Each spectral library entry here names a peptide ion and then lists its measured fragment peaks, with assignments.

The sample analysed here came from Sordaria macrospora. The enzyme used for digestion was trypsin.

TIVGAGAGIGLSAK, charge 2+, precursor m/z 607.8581
pico 84.081 intens. 2 (imm. K-NH3)
pico 86.097 intens. 14 (imm. L/I)
pico 101.071 intens. 5
pico 129.102 intens. 7 (y1-H2O)
pico 130.086 intens. 1 (y1-NH3)
pico 142.122 intens. 1
pico 147.112 intens. 4 (y1)
pico 157.097 intens. 9 (VG internal)
pico 175.118 intens. 1
pico 183.075 intens. 1
pico 183.113 intens. 2
pico 185.165 intens. 6
pico 187.144 intens. 100 (a2)
pico 198.507 intens. 1
pico 200.103 intens. 1 (AGA internal)
pico 213.159 intens. 7
pico 215.138 intens. 60 (b2)
pico 218.150 intens. 2 (y2)
pico 228.134 intens. 4 (VGA internal)
pico 240.133 intens. 2
pico 241.154 intens. 1
pico 254.149 intens. 1
pico 257.125 intens. 3 (GAGA internal)
pico 285.228 intens. 2
pico 296.196 intens. 2 (b3-H2O)
pico 301.793 intens. 1
pico 305.181 intens. 8 (y3)
pico 311.171 intens. 4
pico 314.206 intens. 5 (b3)
pico 325.185 intens. 2
pico 328.196 intens. 1
pico 329.180 intens. 1 (GLSA internal)
pico 353.216 intens. 2 (b4-H2O)
pico 368.191 intens. 1
pico 371.229 intens. 1 (b4)
pico 382.206 intens. 1
pico 418.266 intens. 4 (y4)
pico 424.254 intens. 3 (b5-H2O)
pico 427.227 intens. 1
pico 475.287 intens. 15 (y5)
pico 500.794 intens. 1 (y12++)
pico 579.319 intens. 2
pico 588.291 intens. 1
pico 588.379 intens. 3
pico 589.312 intens. 4
pico 645.389 intens. 22 (y7)
pico 672.339 intens. 4
pico 701.391 intens. 2
pico 716.429 intens. 10 (y8)
pico 729.358 intens. 6
pico 766.403 intens. 1
pico 773.449 intens. 34 (y9)
pico 774.439 intens. 1
pico 783.421 intens. 1
pico 815.480 intens. 2
pico 837.435 intens. 1
pico 844.487 intens. 17 (y10)
pico 883.501 intens. 2 (y11-H2O)
pico 889.384 intens. 5
pico 901.504 intens. 70 (y11)
pico 950.533 intens. 1
pico 982.563 intens. 1 (y12-H2O)
pico 1000.576 intens. 54 (y12)
pico 1001.565 intens. 5
pico 1002.470 intens. 5
pico 1015.586 intens. 3
pico 1150.384 intens. 1
ID confidence: 0.99